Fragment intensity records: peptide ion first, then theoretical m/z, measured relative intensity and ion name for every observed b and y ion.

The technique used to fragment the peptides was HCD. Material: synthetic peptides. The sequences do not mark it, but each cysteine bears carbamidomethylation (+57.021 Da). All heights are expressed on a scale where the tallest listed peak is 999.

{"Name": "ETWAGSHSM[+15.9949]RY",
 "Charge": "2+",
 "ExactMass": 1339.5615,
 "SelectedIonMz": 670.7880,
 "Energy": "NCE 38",
 "mz": [182.08,231.10,338.18,355.16,398.67,417.18,427.18,462.70,485.22,488.21,555.74,572.25,606.27,709.31,796.34,853.36,924.40,1110.48],
 "ab": [147,318,218,235,85,212,273,355,104,61,201,449,96,361,221,999,827,162],
 "ion": ["y1","b2","y2","y5^2","y6^2","b3","y7^2","y8^2","y3","b4","y9^2","y4","y10^2","y5","y6","y7","y8","y9"]}

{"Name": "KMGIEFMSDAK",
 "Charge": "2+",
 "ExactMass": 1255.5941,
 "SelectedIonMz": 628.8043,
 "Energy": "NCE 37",
 "mz": [147.11,218.15,260.14,317.16,333.18,420.21,430.25,551.25,559.29,698.32,706.36,827.36,837.40,924.43,940.44,997.47,1039.46,1110.50,1128.51],
 "ab": [593,999,121,59,184,515,60,358,89,333,114,280,44,27,59,437,122,30,222],
 "ion": ["y1","y2","b2","b3","y3","y4","b4","y5","b5","y6","b6","y7","b7","b8","y8","y9","b9","b10","y10"]}

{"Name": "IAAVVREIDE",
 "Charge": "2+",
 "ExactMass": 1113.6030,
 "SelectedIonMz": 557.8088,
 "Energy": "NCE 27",
 "mz": [148.06,185.13,256.17,263.09,355.23,370.23,376.17,426.77,430.23,454.30,465.75,484.28,501.27,505.21,610.40,661.32,739.45,760.38,852.53,859.45,930.49,967.56,1001.53],
 "ab": [111,648,312,246,84,17,7,6,14,17,25,31,6,9,21,137,71,468,191,303,999,93,392],
 "ion": ["y1","b2","b3","y2","b4","b7^2","y3","b8^2","y7^2","b5","y8^2","b9^2","y9^2","y4","b6","y5","b7","y6","b8","y7","y8","b9","y9"]}

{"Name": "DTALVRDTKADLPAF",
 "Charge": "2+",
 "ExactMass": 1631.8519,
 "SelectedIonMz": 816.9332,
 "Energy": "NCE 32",
 "mz": [166.09,217.08,237.12,288.12,334.18,401.20,447.26,536.29,593.81,650.35,656.37,698.88,734.39,759.42,771.40,862.47,872.45,1000.54,1071.58,1133.59,1186.61,1232.66,1299.69],
 "ab": [46,51,119,90,999,57,79,34,183,68,44,64,73,53,92,16,68,80,106,22,721,19,542],
 "ion": ["y1","b2","y2","b3","y3","b4","y4","b10^2","b11^2","b12^2","b6","b13^2","b14^2","y14^2","b7","y8","b8","b9","b10","y10","b11","y11","b12"]}

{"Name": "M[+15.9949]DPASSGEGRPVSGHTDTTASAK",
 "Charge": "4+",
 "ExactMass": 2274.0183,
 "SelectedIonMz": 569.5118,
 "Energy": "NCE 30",
 "mz": [147.11,263.07,494.74,578.31,586.62,615.63,639.31,671.66,693.34,710.00,742.88,794.39,835.91,879.42,922.94,958.46],
 "ab": [136,505,37,108,59,337,224,999,60,50,58,123,165,201,454,202],
 "ion": ["y1","b2","y10^2","y6","y18^3","y19^3","y20^3","y21^3","y7","y22^3","y15^2","y8","y17^2","y18^2","y19^2","y20^2"]}

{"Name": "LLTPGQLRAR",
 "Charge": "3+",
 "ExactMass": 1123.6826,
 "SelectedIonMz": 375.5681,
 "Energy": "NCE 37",
 "mz": [175.12,201.63,227.18,246.16,258.17,322.20,328.22,350.71,399.24,402.26,449.76,482.30,506.31,515.34,610.36,643.40,700.42,797.47],
 "ab": [249,5,174,119,16,43,16,249,999,18,209,5,37,30,19,28,117,75],
 "ion": ["y1","y3^2","b2","y2","y4^2","y5^2","b3","y6^2","y7^2","y3","y8^2","b5","y9^2","y4","b6","y5","y6","y7"]}

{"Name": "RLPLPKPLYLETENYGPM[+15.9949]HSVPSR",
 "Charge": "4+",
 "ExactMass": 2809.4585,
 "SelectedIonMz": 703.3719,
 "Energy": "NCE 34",
 "mz": [175.12,262.15,270.19,341.69,359.20,367.25,401.77,458.27,463.73,480.33,492.24,539.84,545.30,573.77,577.38,596.38,630.79,660.91,682.36,695.31,705.48,745.84,775.95,810.36,829.40,832.97,850.45,866.90,926.45,943.01,948.43,983.47,1053.50,1146.54,1260.58],
 "ab": [213,52,182,84,681,63,166,182,52,999,132,48,422,57,28,38,85,58,308,65,756,77,38,105,66,111,30,70,110,41,109,163,49,78,59],
 "ion": ["y1","y2","b2","y6^2","y3","b3","b7^2","y4","y8^2","b4","y9^2","b9^2","y5","y10^2","b5","b10^2","y11^2","b11^2","y6","y12^2","b6","y13^2","b13^2","y14^2","y7","b14^2","b22^3","y15^2","y8","b16^2","y16^2","y9","y18^2","y10","y11"]}